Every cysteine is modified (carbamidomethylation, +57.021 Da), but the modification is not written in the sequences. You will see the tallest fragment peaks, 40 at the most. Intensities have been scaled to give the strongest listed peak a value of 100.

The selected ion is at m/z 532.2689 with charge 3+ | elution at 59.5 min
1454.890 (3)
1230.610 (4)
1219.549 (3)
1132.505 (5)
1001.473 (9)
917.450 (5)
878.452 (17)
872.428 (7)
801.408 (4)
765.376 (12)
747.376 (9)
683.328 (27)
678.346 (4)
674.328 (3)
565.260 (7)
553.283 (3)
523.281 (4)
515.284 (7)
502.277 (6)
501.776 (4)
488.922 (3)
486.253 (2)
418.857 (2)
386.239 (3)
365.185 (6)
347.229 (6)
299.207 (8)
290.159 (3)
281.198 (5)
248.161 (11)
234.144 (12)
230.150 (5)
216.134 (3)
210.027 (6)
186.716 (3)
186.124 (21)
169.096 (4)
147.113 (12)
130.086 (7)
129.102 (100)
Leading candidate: TKMEREAALAEMSK
Confidence in the match: 0.99
Alternative assignments: nothing close
Modifications: none
Calculated mass: 1593.7855 Da
Precursor error: -0.4 ppm
Backbone bonds with an ion: 8 of 13
Measured neutral mass: 1593.785 Da
Marked peaks: 129.102 -> y1-H2O, 130.086 -> y1-NH3, 147.113 -> y1, 216.134 -> y2-H2O, 230.150 -> b2, 234.144 -> y2, 365.185 -> y3, 553.283 -> y10^2+, 565.260 -> y5, 674.328 -> y12-H2O^2+, 678.346 -> y6, 683.328 -> y12^2+, 747.376 -> y13^2+, 917.450 -> b8, 1230.610 -> b11

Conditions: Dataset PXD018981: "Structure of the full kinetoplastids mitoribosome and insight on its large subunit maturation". Species in the dataset: Leishmania tarentolae and Trypanosoma cruzi cruzi. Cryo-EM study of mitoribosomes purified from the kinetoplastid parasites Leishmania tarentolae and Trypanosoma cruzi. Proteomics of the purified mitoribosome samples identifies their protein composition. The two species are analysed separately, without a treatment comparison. Proteolytic enzyme: trypsin. The data come from Q Exactive.